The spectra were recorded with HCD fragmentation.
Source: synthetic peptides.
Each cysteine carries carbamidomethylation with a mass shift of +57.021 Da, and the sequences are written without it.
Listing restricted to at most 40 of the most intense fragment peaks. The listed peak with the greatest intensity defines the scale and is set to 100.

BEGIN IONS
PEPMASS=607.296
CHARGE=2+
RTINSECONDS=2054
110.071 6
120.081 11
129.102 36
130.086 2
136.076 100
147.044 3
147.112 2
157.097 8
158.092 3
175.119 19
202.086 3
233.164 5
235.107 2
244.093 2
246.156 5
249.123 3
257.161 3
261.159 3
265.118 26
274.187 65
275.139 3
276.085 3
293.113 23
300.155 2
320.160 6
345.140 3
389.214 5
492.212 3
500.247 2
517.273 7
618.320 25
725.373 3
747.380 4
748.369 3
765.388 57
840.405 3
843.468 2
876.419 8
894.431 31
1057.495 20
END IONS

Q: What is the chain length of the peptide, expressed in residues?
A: The peptide is 10 residues long.

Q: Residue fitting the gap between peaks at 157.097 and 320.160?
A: That is a gap of 163.063, so it matches tyrosine (Y) (residue mass 163.063).

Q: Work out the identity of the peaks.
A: 175.119 y1; 274.187 y2; 389.214 y3; 517.273 y4; 618.320 y5; 765.388 y6; 894.431 y7; 1057.495 y8; 157.097 b2; 320.160 b3; 158.092 y1-NH3; 257.161 y2-NH3; 500.247 y4-NH3; 747.380 y6-H2O; 748.369 y6-NH3; 876.419 y7-H2O; 129.102 a2; 244.093 internal QD; 249.123 internal FT; 265.118 internal YE-CO; 293.113 internal YE; 345.140 internal TQD; 492.212 internal FTQD; 120.081 imm F; 136.076 imm Y

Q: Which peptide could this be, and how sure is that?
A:
#1 GVYEFTQDVR: 0.99

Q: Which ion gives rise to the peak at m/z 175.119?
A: The ion y1 gives the peak at m/z 175.119; it corresponds to the last residue (R), charge 1+.

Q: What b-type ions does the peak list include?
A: b2 and b3.

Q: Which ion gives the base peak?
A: Assignment for m/z 136.076: imm Y, i.e. the immonium ion of tyrosine.